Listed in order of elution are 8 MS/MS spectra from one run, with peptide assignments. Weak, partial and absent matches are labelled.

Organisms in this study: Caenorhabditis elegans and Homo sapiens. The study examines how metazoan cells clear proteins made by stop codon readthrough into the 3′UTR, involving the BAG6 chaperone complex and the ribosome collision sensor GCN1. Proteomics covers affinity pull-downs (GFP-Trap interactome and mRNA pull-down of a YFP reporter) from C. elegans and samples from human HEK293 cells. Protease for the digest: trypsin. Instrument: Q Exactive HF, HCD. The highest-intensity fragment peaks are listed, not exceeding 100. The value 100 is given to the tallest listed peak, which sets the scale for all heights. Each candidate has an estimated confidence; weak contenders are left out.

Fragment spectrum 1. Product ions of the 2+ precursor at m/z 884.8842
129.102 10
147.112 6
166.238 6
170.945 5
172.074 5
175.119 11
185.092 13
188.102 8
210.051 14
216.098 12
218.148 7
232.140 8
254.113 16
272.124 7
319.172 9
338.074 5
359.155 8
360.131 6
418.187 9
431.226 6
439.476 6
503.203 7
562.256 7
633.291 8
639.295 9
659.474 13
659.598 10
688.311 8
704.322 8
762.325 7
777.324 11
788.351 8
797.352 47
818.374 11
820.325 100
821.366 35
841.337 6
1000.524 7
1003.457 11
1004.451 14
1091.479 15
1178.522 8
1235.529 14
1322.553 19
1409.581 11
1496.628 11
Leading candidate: SSPSSSGSSGQ(+0.98)NAANESGR isolated at M+1
Est. probability: 80%
Runners-up: SSPSSSGSSGQN(+0.98)AANESGR isolated at M+1 [10%]
Assigned peaks, assuming the first: y_1 = 175.119, y_2 = 232.140, y_3 = 319.172, y_5 = 562.256, y_6 = 633.291, y_7 = 704.322, y_8 = 818.374, y_10 = 1004.451, y_11 = 1091.479, y_12 = 1178.522, y_13 = 1235.529, y_14 = 1322.553, y_15 = 1409.581, y_16 = 1496.628, y_17²⁺ = 797.352, b_3 = 272.124, b_4 = 359.155, y_17-H2O²⁺ = 788.351, b_3-H2O = 254.113, internal SP = 185.092

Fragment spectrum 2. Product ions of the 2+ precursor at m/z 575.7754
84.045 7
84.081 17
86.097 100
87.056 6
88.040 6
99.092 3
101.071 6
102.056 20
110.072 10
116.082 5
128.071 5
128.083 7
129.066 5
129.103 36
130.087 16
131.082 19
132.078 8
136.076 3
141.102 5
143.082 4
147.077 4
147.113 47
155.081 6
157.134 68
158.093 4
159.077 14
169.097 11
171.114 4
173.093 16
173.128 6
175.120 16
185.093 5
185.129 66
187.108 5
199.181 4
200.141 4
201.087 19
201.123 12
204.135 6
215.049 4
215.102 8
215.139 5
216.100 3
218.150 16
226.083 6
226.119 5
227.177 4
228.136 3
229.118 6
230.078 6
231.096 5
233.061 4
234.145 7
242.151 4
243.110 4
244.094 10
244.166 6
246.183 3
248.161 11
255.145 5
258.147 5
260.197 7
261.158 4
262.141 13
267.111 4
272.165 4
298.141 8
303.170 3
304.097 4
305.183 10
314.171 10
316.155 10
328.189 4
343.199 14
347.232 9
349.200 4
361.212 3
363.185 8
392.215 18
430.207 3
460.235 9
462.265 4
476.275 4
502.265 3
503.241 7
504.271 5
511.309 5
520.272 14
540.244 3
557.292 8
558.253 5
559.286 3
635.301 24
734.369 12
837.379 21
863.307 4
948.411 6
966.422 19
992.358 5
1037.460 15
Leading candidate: LAECVDQSSAK
Est. probability: 99%
Elemental formula: C46H79N13O19S; Bonds covered: 10 of 10; Stretches of unproven order: none
Assigned peaks: y_1 = 147.113, y_2 = 218.150, y_3 = 305.183, y_4 = 392.215, y_5 = 520.272, y_6 = 635.301, y_7 = 734.369, y_8 = 837.379, y_9 = 966.422, y_10 = 1037.460, b_2 = 185.129, b_3 = 314.171, y_1-H2O = 129.103, y_1-NH3 = 130.087, y_2-H2O = 200.141, y_2-NH3 = 201.123, y_5-H2O = 502.265, y_5-NH3 = 503.241, y_9-H2O = 948.411, a_2 = 157.134, internal SA-CO = 131.082, internal SA = 159.077, internal AE-CO = 173.093, internal VD-CO = 187.108, internal AE = 201.087, internal EC-H2O = 215.049, internal VD = 215.102, internal QS = 216.100, internal EC = 233.061, internal DQ = 244.094, internal AEC = 304.097, immonium E-H2O = 84.045, immonium K-NH3 = 84.081, immonium L/I = 86.097, immonium D = 88.040, immonium Q = 101.071, immonium E = 102.056

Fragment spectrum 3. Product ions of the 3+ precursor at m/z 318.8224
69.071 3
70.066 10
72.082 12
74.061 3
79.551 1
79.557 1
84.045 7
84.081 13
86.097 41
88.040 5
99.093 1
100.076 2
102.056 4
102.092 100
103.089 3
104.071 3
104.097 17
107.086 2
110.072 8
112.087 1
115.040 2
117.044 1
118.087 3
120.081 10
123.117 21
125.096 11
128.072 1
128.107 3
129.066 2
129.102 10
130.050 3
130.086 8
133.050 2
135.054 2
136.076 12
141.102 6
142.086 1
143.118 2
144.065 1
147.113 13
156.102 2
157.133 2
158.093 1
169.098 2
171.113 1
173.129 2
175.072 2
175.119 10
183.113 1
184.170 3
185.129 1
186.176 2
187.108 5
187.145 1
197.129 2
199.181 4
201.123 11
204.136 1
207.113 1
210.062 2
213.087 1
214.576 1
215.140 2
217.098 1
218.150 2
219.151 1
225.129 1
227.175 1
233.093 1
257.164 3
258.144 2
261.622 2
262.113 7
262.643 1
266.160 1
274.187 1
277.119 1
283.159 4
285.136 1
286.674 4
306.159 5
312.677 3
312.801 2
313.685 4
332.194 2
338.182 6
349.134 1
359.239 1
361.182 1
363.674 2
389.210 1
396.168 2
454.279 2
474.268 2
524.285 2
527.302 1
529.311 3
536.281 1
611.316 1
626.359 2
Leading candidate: DIDSK(+58.01)YR
Est. probability: 50%
Runners-up: another sequence or form [50%]
Assigned peaks: y_1 = 175.119, y_2 = 338.182, y_3 = 524.285, y_3²⁺ = 262.643, y_4 = 611.316, y_4²⁺ = 306.159, y_5²⁺ = 363.674, y_1-NH3 = 158.093, a_1 = 88.040, a_2 = 201.123, immonium L/I = 86.097, immonium R-NH3 = 112.087, immonium Y = 136.076

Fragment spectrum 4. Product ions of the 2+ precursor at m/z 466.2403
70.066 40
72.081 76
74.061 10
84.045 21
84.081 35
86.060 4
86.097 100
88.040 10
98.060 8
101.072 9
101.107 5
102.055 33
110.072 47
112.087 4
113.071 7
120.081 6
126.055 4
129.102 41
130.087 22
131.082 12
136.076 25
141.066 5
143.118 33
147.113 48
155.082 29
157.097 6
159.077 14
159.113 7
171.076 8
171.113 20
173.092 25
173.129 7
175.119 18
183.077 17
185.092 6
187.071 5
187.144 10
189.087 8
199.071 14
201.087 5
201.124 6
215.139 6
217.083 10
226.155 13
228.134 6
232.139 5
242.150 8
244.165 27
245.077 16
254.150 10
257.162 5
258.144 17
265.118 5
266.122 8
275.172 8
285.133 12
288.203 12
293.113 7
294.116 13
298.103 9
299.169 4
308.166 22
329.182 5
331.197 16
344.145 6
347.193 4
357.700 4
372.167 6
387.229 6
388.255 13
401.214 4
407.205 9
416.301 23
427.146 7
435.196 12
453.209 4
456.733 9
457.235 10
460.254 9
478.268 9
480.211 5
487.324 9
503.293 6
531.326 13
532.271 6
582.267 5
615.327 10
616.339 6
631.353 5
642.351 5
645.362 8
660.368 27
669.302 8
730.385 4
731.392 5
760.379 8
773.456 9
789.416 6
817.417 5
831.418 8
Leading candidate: ESVHFSPK isolated at M+1
Est. probability: 99%
Elemental formula: C42H63N11O13; Bonds covered: 7 of 7; Stretches of unproven order: none
Assigned peaks: y_1 = 147.113, y_2 = 244.165, y_3 = 331.197, y_4 = 478.268, y_5 = 615.327, y_5²⁺ = 308.166, y_6²⁺ = 357.700, y_7²⁺ = 401.214, b_2 = 217.083, b_4 = 453.209, y_1-H2O = 129.102, y_1-NH3 = 130.087, y_2-H2O = 226.155, y_4-H2O = 460.254, b_2-H2O = 199.071, b_4-H2O = 435.196, b_5-H2O = 582.267, b_6-H2O = 669.302, a_1 = 102.055, a_2 = 189.087, p-H2O²⁺ = 456.733, internal HFS = 372.167, immonium P = 70.066, immonium V = 72.081, immonium E-H2O = 84.045, immonium K-NH3 = 84.081, immonium K = 101.107, immonium H = 110.072, immonium F = 120.081, p-H2O²⁺ iso1 = 457.235

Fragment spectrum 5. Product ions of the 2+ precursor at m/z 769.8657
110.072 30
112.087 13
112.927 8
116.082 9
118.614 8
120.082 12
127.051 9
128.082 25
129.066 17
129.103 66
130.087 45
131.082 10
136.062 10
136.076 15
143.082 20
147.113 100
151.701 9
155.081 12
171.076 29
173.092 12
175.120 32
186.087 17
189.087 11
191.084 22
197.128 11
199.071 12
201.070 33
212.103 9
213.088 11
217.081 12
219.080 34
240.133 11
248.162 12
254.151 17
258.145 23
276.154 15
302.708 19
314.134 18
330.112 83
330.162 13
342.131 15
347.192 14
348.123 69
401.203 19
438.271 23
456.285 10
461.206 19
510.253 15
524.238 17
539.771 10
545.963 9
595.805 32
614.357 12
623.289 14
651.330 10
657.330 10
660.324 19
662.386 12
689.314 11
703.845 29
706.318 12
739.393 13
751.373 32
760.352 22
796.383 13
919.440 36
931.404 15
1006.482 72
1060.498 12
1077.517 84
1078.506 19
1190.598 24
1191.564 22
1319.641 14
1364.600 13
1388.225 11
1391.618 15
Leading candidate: MSELASGTREEAEK isolated at M+1
Est. probability: 99%
Elemental formula: C61H104N18O26S; Bonds covered: 9 of 13; Stretches of unproven order: G7-E11
Assigned peaks: y_1 = 147.113, y_2 = 276.154, y_3 = 347.192, y_8 = 919.440, y_9 = 1006.482, y_10 = 1077.517, y_11 = 1190.598, y_11²⁺ = 595.805, y_12 = 1319.641, y_12²⁺ = 660.324, y_13²⁺ = 703.845, b_2 = 219.080, b_3 = 348.123, b_4 = 461.206, b_13 = 1391.618, y_1-H2O = 129.103, y_1-NH3 = 130.087, y_2-H2O = 258.145, y_3-NH3 = 330.162, y_10-NH3 = 1060.498, y_12-H2O²⁺ = 651.330, b_2-H2O = 201.070, b_3-H2O = 330.112, a_2 = 191.084, p-H2O²⁺ = 760.352, internal SE-CO = 189.087, internal SE-H2O = 199.071, internal SE = 217.081, internal SELA = 401.203, immonium R-NH3 = 112.087

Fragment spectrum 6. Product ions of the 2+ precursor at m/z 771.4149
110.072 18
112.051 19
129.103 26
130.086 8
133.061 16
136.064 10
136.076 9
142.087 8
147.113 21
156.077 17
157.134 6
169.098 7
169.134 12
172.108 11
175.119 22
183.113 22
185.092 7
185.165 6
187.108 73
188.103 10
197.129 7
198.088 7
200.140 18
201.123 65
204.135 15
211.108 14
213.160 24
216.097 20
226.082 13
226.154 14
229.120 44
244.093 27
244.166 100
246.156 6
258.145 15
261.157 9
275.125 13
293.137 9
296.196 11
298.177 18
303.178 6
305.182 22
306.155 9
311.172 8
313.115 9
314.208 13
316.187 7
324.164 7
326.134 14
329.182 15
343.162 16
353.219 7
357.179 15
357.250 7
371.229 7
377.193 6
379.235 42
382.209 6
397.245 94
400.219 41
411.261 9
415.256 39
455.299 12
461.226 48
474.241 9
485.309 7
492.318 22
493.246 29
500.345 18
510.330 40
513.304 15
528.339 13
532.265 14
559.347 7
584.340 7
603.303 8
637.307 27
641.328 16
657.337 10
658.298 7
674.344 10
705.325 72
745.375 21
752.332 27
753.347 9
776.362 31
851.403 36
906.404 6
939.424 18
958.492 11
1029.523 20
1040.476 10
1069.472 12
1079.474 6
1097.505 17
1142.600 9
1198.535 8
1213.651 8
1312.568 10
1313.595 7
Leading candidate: AAK(+58.01)AIANVAAAAPAHH
Est. probability: 75%
Runners-up: another sequence or form [25%]
Assigned peaks: y_1 = 156.077, y_2 = 293.137, y_4 = 461.226, y_5 = 532.265, y_6 = 603.303, y_7 = 674.344, y_8 = 745.375, y_10 = 958.492, y_11 = 1029.523, y_12 = 1142.600, y_13 = 1213.651, b_3 = 329.182, b_4 = 400.219, b_5 = 513.304, b_6 = 584.340, y_2-H2O = 275.125, b_3-H2O = 311.172, b_4-H2O = 382.209, a_5 = 485.309, immonium H = 110.072

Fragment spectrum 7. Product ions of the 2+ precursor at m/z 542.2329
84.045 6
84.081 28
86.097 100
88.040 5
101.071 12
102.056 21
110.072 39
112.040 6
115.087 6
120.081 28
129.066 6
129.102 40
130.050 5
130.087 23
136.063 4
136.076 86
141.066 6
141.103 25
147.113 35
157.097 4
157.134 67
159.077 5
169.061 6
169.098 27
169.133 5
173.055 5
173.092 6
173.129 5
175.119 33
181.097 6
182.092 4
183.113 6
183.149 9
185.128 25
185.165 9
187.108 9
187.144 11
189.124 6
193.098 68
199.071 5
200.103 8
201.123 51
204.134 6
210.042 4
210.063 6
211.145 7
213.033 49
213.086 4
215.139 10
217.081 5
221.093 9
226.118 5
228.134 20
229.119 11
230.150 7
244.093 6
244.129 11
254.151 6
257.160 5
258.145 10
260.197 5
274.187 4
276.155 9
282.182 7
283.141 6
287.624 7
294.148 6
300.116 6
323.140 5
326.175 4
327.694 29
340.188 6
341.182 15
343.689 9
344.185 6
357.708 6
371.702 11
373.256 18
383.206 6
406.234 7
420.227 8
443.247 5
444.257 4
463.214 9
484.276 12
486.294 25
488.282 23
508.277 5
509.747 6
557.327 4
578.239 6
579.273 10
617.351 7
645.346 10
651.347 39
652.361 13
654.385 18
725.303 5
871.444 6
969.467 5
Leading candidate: DLEFDGSDGK isolated at M+1
Est. probability: 65%
Runners-up: another sequence or form [35%]
Assigned peaks: y_1 = 147.113, y_2 = 204.134, y_5 = 463.214, y_6 = 578.239, y_7 = 725.303, b_2 = 229.119, y_1-H2O = 129.102, y_1-NH3 = 130.087, y_2-NH3 = 187.108, a_1 = 88.040, a_2 = 201.123, immonium E-H2O = 84.045, immonium K-NH3 = 84.081, immonium L/I = 86.097, immonium E = 102.056, immonium F = 120.081

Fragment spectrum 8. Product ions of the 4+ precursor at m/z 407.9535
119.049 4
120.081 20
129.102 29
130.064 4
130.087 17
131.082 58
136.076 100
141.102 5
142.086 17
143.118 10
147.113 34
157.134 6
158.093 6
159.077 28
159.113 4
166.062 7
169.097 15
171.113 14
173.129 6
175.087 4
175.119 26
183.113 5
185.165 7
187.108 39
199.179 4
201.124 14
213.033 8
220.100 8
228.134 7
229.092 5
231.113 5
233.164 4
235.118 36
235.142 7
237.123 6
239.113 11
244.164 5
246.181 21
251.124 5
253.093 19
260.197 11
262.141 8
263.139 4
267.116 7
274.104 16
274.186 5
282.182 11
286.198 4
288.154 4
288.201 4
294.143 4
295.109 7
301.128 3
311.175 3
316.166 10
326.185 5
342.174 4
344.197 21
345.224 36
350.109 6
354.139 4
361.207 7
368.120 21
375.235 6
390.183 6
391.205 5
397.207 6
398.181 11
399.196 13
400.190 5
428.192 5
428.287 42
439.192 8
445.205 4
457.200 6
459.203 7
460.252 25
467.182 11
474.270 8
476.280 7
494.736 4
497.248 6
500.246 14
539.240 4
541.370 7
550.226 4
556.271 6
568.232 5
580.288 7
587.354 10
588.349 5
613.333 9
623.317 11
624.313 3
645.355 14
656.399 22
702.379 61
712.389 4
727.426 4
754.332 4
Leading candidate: HDDVTK(+58.01)YVITHDK
Est. probability: 75%
Runners-up: another sequence or form [25%]
Assigned peaks: y_1 = 147.113, y_2 = 262.141, y_3 = 399.196, y_4 = 500.246, y_5 = 613.333, y_6 = 712.389, b_2 = 253.093, b_3 = 368.120, b_4 = 467.182, b_5 = 568.232, b_6 = 754.332, b_7²⁺ = 459.203, y_1-H2O = 129.102, y_1-NH3 = 130.087, b_3-H2O = 350.109, b_5-H2O = 550.226, b_9-H2O²⁺ = 556.271, a_4 = 439.192, internal THD = 354.139, immonium Y = 136.076